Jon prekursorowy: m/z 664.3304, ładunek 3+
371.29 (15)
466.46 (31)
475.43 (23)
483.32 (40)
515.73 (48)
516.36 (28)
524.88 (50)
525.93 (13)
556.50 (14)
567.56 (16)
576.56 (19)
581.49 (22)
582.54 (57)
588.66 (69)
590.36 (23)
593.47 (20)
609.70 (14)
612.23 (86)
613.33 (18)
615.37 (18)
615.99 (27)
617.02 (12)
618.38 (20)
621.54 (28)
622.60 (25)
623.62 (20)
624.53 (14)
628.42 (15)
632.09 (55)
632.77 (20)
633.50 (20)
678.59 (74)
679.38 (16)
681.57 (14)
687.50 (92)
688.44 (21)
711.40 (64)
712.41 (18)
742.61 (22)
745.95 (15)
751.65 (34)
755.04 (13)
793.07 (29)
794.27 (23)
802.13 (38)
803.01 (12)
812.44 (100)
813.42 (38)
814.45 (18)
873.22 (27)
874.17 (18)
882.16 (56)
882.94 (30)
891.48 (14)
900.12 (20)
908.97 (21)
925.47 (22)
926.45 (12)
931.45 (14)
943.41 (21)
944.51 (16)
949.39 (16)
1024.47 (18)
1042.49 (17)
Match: EVC[+57.0215]TKPVEVHTVEGNHR
Match confidence: 99%
PTMs: carbamidomethylation on C3 | Calculated monoisotopic mass: 1989.9691 Da | Mass error: +0.2 ppm | Bond coverage: 11 of 16 | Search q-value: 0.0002 | Residues the ladder does not order: E1-V2, P6-E8, G14-H16
Fragment assignments:
371.29 (15) (unknown)
466.46 (31) (unknown)
475.43 (23) (y8^2+)
483.32 (40) (y4)
515.73 (48) (unknown)
516.36 (28) (unknown)
524.88 (50) (y9^2+)
525.93 (13) (unknown)
556.50 (14) (unknown)
567.56 (16) (unknown)
576.56 (19) (unknown)
581.49 (22) (unknown)
582.54 (57) (unknown)
588.66 (69) (y15^3+)
590.36 (23) (b10^2+ or a5)
593.47 (20) (unknown)
609.70 (14) (unknown)
612.23 (86) (y5)
613.33 (18) (y5 isotope)
615.37 (18) (unknown)
615.99 (27) (unknown)
617.02 (12) (unknown)
618.38 (20) (b5)
621.54 (28) (unknown)
622.60 (25) (unknown)
623.62 (20) (unknown)
624.53 (14) (unknown)
628.42 (15) (unknown)
632.09 (55) (unknown)
632.77 (20) (unknown)
633.50 (20) (unknown)
678.59 (74) (unknown)
679.38 (16) (unknown)
681.57 (14) (unknown)
687.50 (92) (y12^2+)
688.44 (21) (unknown)
711.40 (64) (y6)
712.41 (18) (y6 isotope)
742.61 (22) (unknown)
745.95 (15) (unknown)
751.65 (34) (y13^2+)
755.04 (13) (b13^2+)
793.07 (29) (unknown)
794.27 (23) (unknown)
802.13 (38) (y14^2+)
803.01 (12) (unknown)
812.44 (100) (y7)
813.42 (38) (y7 isotope)
814.45 (18) (unknown)
873.22 (27) (unknown)
874.17 (18) (unknown)
882.16 (56) (y15^2+)
882.94 (30) (unknown)
891.48 (14) (unknown)
900.12 (20) (unknown)
908.97 (21) (b16^2+)
925.47 (22) (unknown)
926.45 (12) (unknown)
931.45 (14) (y16^2+ or y8-H2O)
943.41 (21) (b8)
944.51 (16) (b8 isotope)
949.39 (16) (y8)
1024.47 (18) (unknown)
1042.49 (17) (b9)

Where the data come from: The sample material stems from Drosophila melanogaster. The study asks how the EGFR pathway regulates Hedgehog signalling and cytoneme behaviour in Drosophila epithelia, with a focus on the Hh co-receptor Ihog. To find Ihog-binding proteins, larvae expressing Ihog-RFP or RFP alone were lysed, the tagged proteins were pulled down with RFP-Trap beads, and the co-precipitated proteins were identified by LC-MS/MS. Recorded for this sample: material: whole larvae; genotype: act-Gal4, Gal80ts > UAS-Ihog-RFP; treatment: RFP-Trap pull-down of Ihog-RFP; time: 18 h transgene expression; extract: RFP-Trap immunoprecipitate. enzyme=trypsin. Instrument = LTQ Orbitrap Velos; fragmentation = CID. Expect fragment mass errors of up to 0.5 m/z.